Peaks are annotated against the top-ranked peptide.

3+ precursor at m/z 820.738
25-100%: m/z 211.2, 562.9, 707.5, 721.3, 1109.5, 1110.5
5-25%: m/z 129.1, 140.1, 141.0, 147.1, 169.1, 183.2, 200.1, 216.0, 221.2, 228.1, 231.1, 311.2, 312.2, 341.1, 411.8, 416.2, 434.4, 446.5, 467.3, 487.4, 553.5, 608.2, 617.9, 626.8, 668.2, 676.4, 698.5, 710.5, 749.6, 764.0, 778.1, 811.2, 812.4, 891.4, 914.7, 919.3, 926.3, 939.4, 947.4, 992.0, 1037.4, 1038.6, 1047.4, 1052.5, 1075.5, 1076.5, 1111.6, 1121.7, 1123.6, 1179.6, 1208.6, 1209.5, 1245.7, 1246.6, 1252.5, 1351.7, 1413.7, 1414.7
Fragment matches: y1 +K 147.1, y8 939.4, y9 +L 1052.5, y10 +G 1109.5, y11 +V 1208.6, b5 608.2, b6 +I 721.3, b7(2+) +T 411.8, b9 +SQ 1037.4, b10(2+) +S 562.9, b11 +Q 1252.5, b11(2+) 626.8, b12 +V 1351.7, b12(2+) 676.4, y1-H2O 129.1, y4-H2O 416.2, b8-H2O 891.4, b11-H2O(2+) 617.9, y7 or y15-H2O(2+) 811.2, y10+i 1110.5, y11+i 1209.5
Candidate peptides:
  HQLNDITSQSQVGLQTFEATDK (high, 99%)
Modified residues: none
Theoretical neutral mass: 2459.1928 Da
Matched intensity: 37%
Bonds covered: 10 of 21
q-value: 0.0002
Protein: A-kinase anchor protein 9 (Akap9, Q70FJ1)
Position in protein: 1448-1469
Precursor neutral mass: 2459.192 Da

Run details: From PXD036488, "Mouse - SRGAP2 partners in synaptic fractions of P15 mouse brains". Sample species: Mus musculus. Experimental condition: strain: Swiss; material: brain synaptic membrane fraction; time: postnatal day 15; extract: co-immunoprecipitation, on-bead tryptic digest. The enzyme used for digestion was trypsin. Fragmentation by HCD; spectra measured on Orbitrap Fusion. MS2 resolution: low (0.5 m/z tolerance).